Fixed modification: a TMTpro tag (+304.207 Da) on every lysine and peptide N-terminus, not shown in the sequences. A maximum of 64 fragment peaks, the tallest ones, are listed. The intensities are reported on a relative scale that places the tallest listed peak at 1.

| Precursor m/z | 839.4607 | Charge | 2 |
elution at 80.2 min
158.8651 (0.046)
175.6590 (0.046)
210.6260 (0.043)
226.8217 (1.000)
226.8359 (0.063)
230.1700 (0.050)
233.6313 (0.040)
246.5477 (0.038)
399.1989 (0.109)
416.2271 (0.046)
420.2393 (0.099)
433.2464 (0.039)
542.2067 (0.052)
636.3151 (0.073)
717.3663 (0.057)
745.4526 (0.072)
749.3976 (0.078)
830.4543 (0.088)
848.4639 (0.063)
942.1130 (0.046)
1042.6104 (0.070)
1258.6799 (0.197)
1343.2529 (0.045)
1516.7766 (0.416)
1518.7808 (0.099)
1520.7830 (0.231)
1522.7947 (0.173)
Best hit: DSEIVLGLMPGSR
Confidence in the match: 0.99
Elemental formula: C66[13C]7H125N17[15N]2O23S; Calculated monoisotopic mass: 1676.9092 Da; Precursor mass error: -1.4 ppm; Share of listed intensity explained: 26%; Cleavages seen: 6 of 12; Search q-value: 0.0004; Protein: Lipid-A-disaccharide synthase (lpxB, Q6MMX5); Position in protein: 189-201; Taxon: Bdellovibrio bacteriovorus; Precursor neutral mass: 1676.907 Da
What each peak is: y4-NH3+ 399.20; y4+ 416.23; b1+ 420.24; b3+ 636.32; y7+ 717.37; b4+ 749.40; y8+ 830.45; b5+ 848.46; y10+ 1042.61; y12+ 1258.68

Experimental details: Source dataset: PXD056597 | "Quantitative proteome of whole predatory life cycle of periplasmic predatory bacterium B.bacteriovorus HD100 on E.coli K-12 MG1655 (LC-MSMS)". Sample organism: Bdellovibrio bacteriovorus HD100. The sample: strain: HD100 and K-12 MG1655; material: cell pellet; genotype: wild type; medium: Ca/HEPES buffer. Proteins were digested with trypsin. The experiment used Orbitrap Fusion Lumos as its mass spectrometer.